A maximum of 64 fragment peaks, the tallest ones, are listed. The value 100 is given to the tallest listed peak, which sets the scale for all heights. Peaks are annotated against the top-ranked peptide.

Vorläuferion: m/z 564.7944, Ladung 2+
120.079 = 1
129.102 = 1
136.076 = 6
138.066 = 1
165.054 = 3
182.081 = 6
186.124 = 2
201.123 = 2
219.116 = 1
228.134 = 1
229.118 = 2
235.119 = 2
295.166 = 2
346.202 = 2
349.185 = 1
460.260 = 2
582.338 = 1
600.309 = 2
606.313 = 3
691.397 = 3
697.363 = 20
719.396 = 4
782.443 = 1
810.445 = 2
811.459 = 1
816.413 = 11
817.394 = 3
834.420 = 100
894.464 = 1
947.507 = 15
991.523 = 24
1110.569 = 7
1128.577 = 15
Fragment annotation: immonium Y = 136.076 | y(1) = 182.081 | ID-CO internal = 201.123 | ID internal = 229.118 | b(2) = 235.119 | y(2) = 295.166 | PRSQI internal = 582.338 | b(5) = 606.313 | a(6) = 691.397 | PRSQID internal = 697.363 | b(6) = 719.396 | b(7)-H2O = 816.413 | b(7)-NH3 = 817.394 | b(7) = 834.420 | y(7) = 894.464 | b(8) = 947.507 | y(8) = 991.523 | precursor = 1128.577
Assignment: HPRSQIDIY
Chance of being right: 0.99
PTMs: none | Monoisotopic mass: 1127.5724 Da | Error: +1.7 ppm | Intensity explained: 88% | Protein match: Exosome complex component RRP41 (EXOSC4, Q9NPD3) | Organism: Homo sapiens | Measured neutral mass: 1127.574 Da

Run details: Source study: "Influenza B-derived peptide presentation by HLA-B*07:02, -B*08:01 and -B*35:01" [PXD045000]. Organism of origin: Homo sapiens. Recorded for this sample: strain: C1R.B*35:01; material: B-lymphoblastoid cells; genotype: transfected with HLA-B*35:01; treatment: uninfected; extract: HLA class I peptides immunopurified with W6/32 antibody; fraction: pool 5. Measurement was carried out with no protease digestion. Data were collected on Q Exactive.